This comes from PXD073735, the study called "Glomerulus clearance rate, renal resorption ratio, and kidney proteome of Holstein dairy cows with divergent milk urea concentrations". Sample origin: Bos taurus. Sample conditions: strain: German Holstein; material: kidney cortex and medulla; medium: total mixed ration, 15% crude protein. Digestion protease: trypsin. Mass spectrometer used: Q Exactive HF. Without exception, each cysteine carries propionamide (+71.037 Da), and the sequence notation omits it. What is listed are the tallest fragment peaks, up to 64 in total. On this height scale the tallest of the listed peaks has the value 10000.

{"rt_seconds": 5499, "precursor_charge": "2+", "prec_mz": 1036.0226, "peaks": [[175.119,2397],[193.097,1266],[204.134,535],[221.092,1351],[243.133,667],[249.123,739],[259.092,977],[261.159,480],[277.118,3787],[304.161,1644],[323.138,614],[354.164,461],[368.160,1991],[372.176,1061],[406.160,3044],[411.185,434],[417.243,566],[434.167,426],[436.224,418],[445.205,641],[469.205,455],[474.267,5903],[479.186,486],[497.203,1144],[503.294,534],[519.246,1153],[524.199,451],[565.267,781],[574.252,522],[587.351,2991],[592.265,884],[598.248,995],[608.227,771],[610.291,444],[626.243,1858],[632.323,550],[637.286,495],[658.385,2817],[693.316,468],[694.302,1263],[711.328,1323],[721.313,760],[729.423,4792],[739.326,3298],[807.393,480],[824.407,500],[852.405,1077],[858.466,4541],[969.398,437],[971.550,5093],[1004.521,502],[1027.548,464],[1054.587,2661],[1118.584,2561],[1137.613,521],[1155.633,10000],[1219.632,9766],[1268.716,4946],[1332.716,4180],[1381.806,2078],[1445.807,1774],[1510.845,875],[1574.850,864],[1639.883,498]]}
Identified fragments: 175.119 -> y1 +R, 304.161 -> y2 +E, 417.243 -> y3 +L, 474.267 -> y4 +G, 587.351 -> y5 +L, 658.385 -> y6 +A, 729.423 -> y7 +A, 858.466 -> y8 +E, 971.550 -> y9 +L, 1118.584 -> y10 +M[Oxidation], 1219.632 -> y11 +T, 1332.716 -> y12 +I, 1445.807 -> y13 +L, 1574.850 -> y14 +E, 221.092 -> b2 +GY, 368.160 -> b3 +F, 497.203 -> b4 +E, 626.243 -> b5 +E, 739.326 -> b6 +L, 852.405 -> b7 +I, 1054.587 -> y10-CH4SO, 1155.633 -> y11-CH4SO, 1268.716 -> y12-CH4SO, 1381.806 -> y13-CH4SO, 1510.845 -> y14-CH4SO, 1639.883 -> y15-CH4SO, 479.186 -> b4-H2O, 608.227 -> b5-H2O, 721.313 -> b6-H2O, 193.097 -> a2, 469.205 -> a4, 598.248 -> a5, 711.328 -> a6, 243.133 -> EL internal, 249.123 -> FE-CO internal, 259.092 -> EE internal, 277.118 -> FE internal, 354.164 -> EEL-H2O internal, 372.176 -> EEL internal, 406.160 -> FEE internal, 519.246 -> FEEL internal
Possible peptides:
* GYFEELITM[Oxidation]LEAALGLER	99%
Mods: oxidation on M9 | Elemental formula: C93H147N21O30S | Precursor mass error: -1.8 ppm | Bonds covered: 16 of 17 | From protein: Clathrin heavy chain 1 (CLTC, P49951) | Taxon: Bos taurus